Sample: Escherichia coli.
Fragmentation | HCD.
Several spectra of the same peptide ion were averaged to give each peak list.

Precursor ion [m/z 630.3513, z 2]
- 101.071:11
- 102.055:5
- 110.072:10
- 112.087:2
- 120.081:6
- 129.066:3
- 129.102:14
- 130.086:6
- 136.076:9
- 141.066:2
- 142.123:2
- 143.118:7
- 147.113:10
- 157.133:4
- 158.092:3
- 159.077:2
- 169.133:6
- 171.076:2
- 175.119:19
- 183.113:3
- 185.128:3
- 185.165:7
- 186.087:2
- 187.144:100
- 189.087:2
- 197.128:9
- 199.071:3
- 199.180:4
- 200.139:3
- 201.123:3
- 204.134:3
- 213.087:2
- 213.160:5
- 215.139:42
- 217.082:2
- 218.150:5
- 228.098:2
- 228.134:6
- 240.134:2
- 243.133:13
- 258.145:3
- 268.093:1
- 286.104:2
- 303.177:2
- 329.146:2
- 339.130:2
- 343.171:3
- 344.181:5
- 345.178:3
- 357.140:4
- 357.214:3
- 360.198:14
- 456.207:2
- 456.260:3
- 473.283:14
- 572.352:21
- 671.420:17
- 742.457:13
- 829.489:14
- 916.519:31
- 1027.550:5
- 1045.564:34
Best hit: TLESSAVVIGQR
How sure: firm
Modifications: none; Chemical formula: C53H94N16O19; Backbone bonds with an ion: 10 of 11; Protein match: Putative lipopolysaccharide biosynthesis O-acetyl transferase WbbJ (wbbJ, P37750); Protein positions: 127-138; Order not shown by the fragments: T1-L2
Fragment matches: 187.144 -> a2; 215.139 -> b2; 1045.564 -> y10; 916.519 -> y9; 572.352 -> y5; 175.119 -> y1; 671.420 -> y6; 360.198 -> y3; 829.489 -> y8; 473.283 -> y4; 742.457 -> y7; 243.133 -> int. LE; 101.071 -> imm Q; 197.128 -> b2-H2O; 185.165 -> int. VI-CO; 102.055 -> imm E; 1027.550 -> y10-H2O; 344.181 -> b3; 213.160 -> int. VI; 158.092 -> y1-NH3; 199.071 -> int. ES-H2O; 258.145 -> int. SAV; 343.171 -> y3-NH3; 357.214 -> int. SAVV; 345.178 -> int. SSAV; 456.260 -> y4-NH3; 217.082 -> int. ES; 186.087 -> int. GQ; 112.087 -> imm R-NH3; 159.077 -> int. SA; 303.177 -> y2; 240.134 -> int. SAV-H2O; 189.087 -> int. ES-CO; 141.066 -> int. SA-H2O